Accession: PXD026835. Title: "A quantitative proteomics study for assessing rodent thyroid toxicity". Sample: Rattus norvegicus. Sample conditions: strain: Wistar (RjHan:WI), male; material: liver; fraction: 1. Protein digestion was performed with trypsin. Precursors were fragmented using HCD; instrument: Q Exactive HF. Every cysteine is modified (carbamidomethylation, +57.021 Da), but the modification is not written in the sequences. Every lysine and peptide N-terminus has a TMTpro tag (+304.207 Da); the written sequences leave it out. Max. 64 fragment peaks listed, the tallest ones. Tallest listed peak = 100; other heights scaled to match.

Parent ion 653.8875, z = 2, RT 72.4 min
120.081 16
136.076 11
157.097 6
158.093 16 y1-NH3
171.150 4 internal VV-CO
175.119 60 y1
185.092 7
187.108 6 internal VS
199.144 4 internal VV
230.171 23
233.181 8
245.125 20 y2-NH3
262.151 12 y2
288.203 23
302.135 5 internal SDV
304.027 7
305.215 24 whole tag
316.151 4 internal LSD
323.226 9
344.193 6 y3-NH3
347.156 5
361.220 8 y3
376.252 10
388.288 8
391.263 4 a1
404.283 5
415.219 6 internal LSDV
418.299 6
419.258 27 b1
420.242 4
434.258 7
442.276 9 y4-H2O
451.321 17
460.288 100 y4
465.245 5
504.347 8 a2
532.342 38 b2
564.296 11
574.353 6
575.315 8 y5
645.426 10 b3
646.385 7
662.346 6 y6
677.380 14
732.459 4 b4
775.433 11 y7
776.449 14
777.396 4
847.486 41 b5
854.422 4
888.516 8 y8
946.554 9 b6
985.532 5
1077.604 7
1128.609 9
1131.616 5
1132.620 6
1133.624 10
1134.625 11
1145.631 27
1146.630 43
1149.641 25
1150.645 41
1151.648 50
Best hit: NILSDVVSR
Confidence: 0.99
Calculated mass: 1305.7577 Da
Explained intensity: 49%
Backbone bonds with an ion: 8 of 8
Observed mass: 1305.760 Da
Order taken from the database: none